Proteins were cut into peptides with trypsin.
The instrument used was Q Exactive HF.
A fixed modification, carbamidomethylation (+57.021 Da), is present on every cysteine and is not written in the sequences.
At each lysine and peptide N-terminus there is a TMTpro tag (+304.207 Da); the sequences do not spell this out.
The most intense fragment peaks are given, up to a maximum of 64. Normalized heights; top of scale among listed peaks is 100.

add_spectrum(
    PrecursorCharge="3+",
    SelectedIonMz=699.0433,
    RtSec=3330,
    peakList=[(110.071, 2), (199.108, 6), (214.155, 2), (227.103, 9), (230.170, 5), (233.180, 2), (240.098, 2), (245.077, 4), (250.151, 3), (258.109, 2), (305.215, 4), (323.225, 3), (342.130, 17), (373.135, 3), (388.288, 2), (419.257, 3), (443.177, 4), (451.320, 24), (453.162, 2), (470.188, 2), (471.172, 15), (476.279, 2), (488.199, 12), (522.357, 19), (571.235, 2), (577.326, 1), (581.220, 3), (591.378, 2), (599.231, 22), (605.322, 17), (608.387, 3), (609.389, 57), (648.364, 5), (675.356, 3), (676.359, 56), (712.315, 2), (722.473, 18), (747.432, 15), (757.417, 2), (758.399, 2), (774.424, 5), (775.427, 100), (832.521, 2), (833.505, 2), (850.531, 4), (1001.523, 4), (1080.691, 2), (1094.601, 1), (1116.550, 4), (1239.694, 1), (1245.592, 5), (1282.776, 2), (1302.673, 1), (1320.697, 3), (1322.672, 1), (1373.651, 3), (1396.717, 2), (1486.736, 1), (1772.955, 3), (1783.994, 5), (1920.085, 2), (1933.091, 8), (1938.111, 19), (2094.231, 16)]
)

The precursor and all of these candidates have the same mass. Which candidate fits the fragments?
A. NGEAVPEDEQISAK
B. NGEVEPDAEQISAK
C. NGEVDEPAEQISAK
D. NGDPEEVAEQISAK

Option: A; peptide: NGEAVPEDEQISAK. Matched fragment ions of the b and y series: 17 for A, 12 for B, 12 for C and 11 for D.

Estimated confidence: very strong, 99%
Interpreted peaks: 199.108 (PE-CO internal); 227.103 (PE internal); 240.098 (EQ-H2O internal); 245.077 (ED internal); 258.109 (EQ internal); 305.215 (whole tag); 342.130 (PED internal); 373.135 (DEQ internal); 419.257 (b1+); 451.320 (y1+); 471.172 (PEDE internal); 476.279 (b2+); 522.357 (y2+); 577.326 (a3+); 591.378 (y3-H2O+); 599.231 (PEDEQ internal); 605.322 (b3+); 609.389 (y3+); 648.364 (a4+); 676.359 (b4+); 712.315 (PEDEQI internal); 722.473 (y4+); 747.432 (a5+); 757.417 (b5-H2O+); 758.399 (b5-NH3+); 775.427 (b5+); 832.521 (y5-H2O+); 833.505 (y5-NH3+); 850.531 (y5+); 1001.523 (b7+); 1094.601 (y7+); 1116.550 (b8+); 1245.592 (b9+); 1320.697 (y9+); 1373.651 (b10+); 1486.736 (b11+)